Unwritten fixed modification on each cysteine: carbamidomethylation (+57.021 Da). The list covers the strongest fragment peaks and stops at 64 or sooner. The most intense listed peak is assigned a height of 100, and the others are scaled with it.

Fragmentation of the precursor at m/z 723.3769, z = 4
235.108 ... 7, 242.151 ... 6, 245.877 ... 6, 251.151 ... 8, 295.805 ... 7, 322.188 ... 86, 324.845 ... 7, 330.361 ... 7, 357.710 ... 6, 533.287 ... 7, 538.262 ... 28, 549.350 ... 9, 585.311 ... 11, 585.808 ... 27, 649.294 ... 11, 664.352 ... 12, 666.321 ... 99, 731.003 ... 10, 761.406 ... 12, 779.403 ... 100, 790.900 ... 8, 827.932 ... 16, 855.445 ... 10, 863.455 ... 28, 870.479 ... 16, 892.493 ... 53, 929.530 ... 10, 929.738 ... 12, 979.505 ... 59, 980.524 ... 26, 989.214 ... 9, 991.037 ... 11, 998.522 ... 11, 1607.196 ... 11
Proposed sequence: KGLHLYGTQGN(+0.98)VGLTNAWSIIQTDFR, toss-up, 50%; KGLHLYGTQGNVGLTN(+0.98)AWSIIQTDFR, long shot, 30%; KGLHLYGTQ(+0.98)GNVGLTNAWSIIQTDFR, long shot, 10%
The site of the modification is ambiguous.
Protein's organism: Homo sapiens
Fragment annotation, assuming the first: 242.151 is internal-IQ; 251.151 is internal-LH; 322.188 is y2; 538.262 is y4; 549.350 is b5; 649.294 is y5-17; 666.321 is y5; 779.403 is y6; 827.932 is b16^2; 863.455 is b17^2; 870.479 is b8; 892.493 is y7; 980.524 is b9-18

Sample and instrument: organism=Homo sapiens. The protein sample was treated with trypsin for digestion. Tandem mass spectra were obtained by HCD.